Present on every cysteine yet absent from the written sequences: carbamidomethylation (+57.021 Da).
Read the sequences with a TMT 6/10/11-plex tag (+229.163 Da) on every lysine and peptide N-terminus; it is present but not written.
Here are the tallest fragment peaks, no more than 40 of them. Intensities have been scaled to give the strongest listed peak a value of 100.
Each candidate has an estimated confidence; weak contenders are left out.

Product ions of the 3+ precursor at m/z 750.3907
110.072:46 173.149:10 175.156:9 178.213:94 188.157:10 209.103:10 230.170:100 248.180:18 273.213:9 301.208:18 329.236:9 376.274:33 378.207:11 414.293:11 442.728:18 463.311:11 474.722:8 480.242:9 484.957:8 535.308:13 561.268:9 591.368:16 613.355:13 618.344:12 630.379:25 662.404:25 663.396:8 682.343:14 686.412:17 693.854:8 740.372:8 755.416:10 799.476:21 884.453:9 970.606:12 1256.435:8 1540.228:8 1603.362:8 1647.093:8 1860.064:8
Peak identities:
* 376.274 = y1 +K
* 463.311 = y2 +S
* 591.368 = y3 +Q
* 662.404 = y4 +A
* 799.476 = y5 +H
* 535.308 = b3 +FSA
* 682.343 = b4 +M(ox)
* 474.722 = b6^2 +HE
* 884.453 = y13-H2O^2
* 618.344 = b4-CH4SO
* 110.072 = immonium H
* 230.170 = tag ion
Proposed peptide: FSAM(ox)HEFQNLHAQSK (99%)
Calculated monoisotopic mass: 2248.1465 Da | Mass error: +1.7 ppm | Matched intensity: 44% | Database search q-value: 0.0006 | Protein match: Glycogen [starch] synthase, muscle (Gys1, Q9Z1E4) | Organism: Mus musculus | Order not fixed by the main ion series: F1-A3, H5-E6, F7-L10

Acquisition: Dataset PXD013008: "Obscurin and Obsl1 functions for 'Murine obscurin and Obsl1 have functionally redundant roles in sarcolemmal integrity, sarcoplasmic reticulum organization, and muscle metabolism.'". The biological material was derived from Mus musculus. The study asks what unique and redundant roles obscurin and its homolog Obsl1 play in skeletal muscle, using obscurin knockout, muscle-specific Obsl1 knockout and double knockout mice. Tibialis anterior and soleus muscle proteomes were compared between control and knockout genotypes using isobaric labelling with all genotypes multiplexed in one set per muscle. Sample conditions: run type: fraction series; material: soleus muscle. Protein cleavage by trypsin. Mass spectrometer: LTQ Orbitrap Elite. Fragmentation method: HCD.